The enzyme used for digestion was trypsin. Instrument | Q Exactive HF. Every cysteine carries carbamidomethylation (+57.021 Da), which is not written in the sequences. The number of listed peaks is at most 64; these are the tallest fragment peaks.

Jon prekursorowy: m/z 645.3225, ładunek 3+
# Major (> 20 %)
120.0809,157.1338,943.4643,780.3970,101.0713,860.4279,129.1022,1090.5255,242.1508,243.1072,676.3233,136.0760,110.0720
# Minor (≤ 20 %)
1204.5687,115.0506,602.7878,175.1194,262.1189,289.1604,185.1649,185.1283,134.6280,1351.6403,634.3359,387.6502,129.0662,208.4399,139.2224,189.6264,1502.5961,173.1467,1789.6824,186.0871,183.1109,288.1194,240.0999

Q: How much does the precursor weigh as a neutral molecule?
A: From (m/z − 1.00728) × 3 we get 1932.946 Da.

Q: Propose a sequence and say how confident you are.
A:
- GGQQLVFNFYSFKENR - 99%

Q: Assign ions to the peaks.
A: Imm-Q (101.0713), b2 (115.0506), Imm-F (120.0809), Imm-Y (136.0760), y1 (175.1194), int(GQ) (186.0871), int(QL) (242.1508), b3 (243.1072), int(FN) (262.1189), y2 (289.1604), y9^2 (602.7878), y10^2 (676.3233), y6 (780.3970), y7 (943.4643), y8 (1090.5255), y9 (1204.5687), y10 (1351.6403)